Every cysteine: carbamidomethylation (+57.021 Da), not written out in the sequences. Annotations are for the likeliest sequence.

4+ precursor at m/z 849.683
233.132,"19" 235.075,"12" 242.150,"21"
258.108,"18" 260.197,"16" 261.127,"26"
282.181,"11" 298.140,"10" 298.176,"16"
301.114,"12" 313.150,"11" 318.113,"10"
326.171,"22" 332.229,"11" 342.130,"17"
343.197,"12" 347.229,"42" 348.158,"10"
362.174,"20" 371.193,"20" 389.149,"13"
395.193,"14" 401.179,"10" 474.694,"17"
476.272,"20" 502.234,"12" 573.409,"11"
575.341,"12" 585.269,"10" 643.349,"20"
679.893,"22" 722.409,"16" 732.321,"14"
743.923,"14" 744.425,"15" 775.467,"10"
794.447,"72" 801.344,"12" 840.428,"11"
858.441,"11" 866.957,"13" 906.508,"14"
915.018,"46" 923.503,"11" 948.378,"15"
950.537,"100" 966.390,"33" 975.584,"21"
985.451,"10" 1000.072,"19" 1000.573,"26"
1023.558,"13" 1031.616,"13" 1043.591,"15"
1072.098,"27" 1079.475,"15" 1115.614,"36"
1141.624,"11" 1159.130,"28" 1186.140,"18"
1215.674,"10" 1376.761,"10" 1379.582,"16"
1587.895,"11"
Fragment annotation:
  260.197 y2 +IK
  347.229 y3 +S
  476.272 y4 +E
  575.341 y5 +V
  722.409 y6 +F
  1031.616 y9 +PIV
  679.893 y12++ +GNR
  743.923 y13++ +Q
  1587.895 y14 +T
  794.447 y14++
  915.018 y16++ +QI
  950.537 y17++ +A
  1000.072 y18++ +V
  1043.591 y19++ +S
  1072.098 y20++ +G
  1115.614 y21++ +S
  1159.130 y22++ +S
  1215.674 y23++ +L
  242.150 b3 +IAG
  371.193 b4 +E
  502.234 b5 +M
  732.321 b7 +TE
  966.390 b9 +SM(ox)
  1079.475 b10 +L
  906.508 y16-NH3++
  585.269 b6-H2O
  801.344 b8-H2O
  948.378 b9-H2O
  1379.582 b14-H2O
  343.197 a4
  233.132 internal-M(ox)L-CO
  235.075 internal-SM(ox)
  258.108 internal-AGE
  261.127 internal-M(ox)L
  318.113 internal-GEM
  348.158 internal-SM(ox)L
  389.149 internal-AGEM
  401.179 internal-TQGN
  744.425 y13++ iso1
  1000.573 y18++ iso1
ID: IAGEMTESM(ox)LSSGSVAQITQGNRPIVFVESIK (prob. 0.99)
PTMs: oxidation on M9; Theoretical neutral mass: 3394.7112 Da; Intensity explained: 72%; Bonds covered: 21 of 31; Order not shown by the fragments: I1-G3, T6-E7, S8-M9, Q17-I18, G21-R23, P24-V26, I31-K32

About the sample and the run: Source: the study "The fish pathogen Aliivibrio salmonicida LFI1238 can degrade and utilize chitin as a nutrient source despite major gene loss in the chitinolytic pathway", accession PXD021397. Taxon: Aliivibrio salmonicida LFI1238. Conditions of this sample: strain: LFI1238; medium: minimal medium with 1% beta-chitin as sole carbon source; time: mid-exponential phase. Digestion was done with trypsin. Acquisition details: instrument Q Exactive, fragmentation HCD.